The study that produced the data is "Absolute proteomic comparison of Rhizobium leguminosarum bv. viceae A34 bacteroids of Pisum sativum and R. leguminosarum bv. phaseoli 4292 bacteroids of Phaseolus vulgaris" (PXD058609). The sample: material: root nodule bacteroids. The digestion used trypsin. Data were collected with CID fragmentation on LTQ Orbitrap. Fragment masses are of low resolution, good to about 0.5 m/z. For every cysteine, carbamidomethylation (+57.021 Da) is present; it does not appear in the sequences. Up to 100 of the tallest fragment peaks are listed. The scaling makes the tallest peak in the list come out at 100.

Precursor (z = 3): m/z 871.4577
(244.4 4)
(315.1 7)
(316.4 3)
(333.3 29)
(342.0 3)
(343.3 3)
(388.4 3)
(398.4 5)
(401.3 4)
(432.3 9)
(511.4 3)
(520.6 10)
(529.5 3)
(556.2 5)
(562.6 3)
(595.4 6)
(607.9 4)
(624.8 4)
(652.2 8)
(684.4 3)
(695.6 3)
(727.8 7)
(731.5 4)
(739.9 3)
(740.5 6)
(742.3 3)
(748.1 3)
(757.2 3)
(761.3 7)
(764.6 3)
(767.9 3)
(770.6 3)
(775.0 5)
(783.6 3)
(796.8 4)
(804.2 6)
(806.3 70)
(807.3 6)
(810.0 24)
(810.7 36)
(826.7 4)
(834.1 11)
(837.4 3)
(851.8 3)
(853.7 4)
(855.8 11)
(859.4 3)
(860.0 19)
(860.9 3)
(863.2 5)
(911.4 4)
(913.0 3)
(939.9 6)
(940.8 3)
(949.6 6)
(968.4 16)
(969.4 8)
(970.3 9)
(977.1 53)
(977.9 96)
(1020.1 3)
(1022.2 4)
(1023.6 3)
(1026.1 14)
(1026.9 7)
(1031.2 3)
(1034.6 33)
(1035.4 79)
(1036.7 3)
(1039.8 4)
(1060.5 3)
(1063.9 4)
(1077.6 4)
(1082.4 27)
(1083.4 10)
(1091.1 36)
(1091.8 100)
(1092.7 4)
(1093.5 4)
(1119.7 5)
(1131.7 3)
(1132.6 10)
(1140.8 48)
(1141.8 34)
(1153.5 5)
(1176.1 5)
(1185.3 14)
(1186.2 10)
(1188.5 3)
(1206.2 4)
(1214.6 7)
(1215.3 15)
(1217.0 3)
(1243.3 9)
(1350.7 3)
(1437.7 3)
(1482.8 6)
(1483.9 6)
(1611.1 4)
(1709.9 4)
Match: NAFVLDGGLDGWKAEGRPLETAAPK
Est. probability: 99%
Modifications: none; Chemical formula: C117H182N32O36; Share of listed intensity explained: 32%; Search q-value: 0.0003; From protein: 3-mercaptopyruvate sulfurtransferase (sseA, A0A6P0DK16); Position in protein: 117-141; Neutral mass: 2611.351 Da
What each peak is:
* 806.3 = y15++
* 977.1 = y19++
* 1140.8 = y22++
* 1091.1 = y21++
* 1034.6 = y20++
* 333.3 = b3
* 1082.4 = y21-H2O++ or y21-NH3++
* 810.0 = y23+++
* 968.4 = y19-H2O++ or y19-NH3++
* 1185.3 = b23++
* 520.6 = y10++
* 432.3 = b4